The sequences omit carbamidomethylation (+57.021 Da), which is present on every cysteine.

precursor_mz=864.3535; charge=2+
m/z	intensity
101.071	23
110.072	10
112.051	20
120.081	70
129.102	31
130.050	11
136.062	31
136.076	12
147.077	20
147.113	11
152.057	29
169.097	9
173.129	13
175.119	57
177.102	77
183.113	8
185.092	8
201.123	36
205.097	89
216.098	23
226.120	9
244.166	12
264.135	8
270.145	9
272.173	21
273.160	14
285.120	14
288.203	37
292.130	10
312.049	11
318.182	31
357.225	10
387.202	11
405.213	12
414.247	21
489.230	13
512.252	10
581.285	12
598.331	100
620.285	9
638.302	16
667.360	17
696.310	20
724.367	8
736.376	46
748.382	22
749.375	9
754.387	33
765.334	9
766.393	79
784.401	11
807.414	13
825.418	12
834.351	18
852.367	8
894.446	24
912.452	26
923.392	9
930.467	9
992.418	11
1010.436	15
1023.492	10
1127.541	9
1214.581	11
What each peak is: 175.12: y_1+ +R, 288.20: y_2+ +L, 696.31: y_6+, 205.10: b_2+ +GF, 318.18: b_3+ +L, 405.21: b_4+ +S, 357.23: y_3-H3PO4+, 414.25: y_4-H3PO4+, 598.33: y_6-H3PO4+, 765.33: y_7-H3PO4+, 852.37: y_8-H3PO4+, 923.39: y_9-H3PO4+, 1010.44: y_10-H3PO4+, 387.20: b_4-H2O+, 177.10: a_2+, 173.13: internal-LS-CO, 183.11: internal-LS-H2O, 185.09: internal-PS, 201.12: internal-LS, 216.10: internal-SQ, 101.07: immonium Q, 120.08: immonium F
Interpretation: GFLSSQSASS(ph)PSGS(ph)LR (prob. 85%) or GFLSSQSAS(ph)SPSGS(ph)LR (prob. 10%)
Mods: phosphorylation on S10 and phosphorylation on S14; Bonds covered: 6 of 15; Residues the ladder does not order: G1-F2, S5-S10, P11-S14

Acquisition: Sample source (organism): Neurospora crassa. The sample: strain: FGSC 2489; genotype: wild type; medium: Vogel's salts, pre-grown on 2% sucrose; treatment: cellobiose; dose: 0.5%; time: 2 minute; extract: IMAC phosphopeptide enrichment. Instrument = Q Exactive.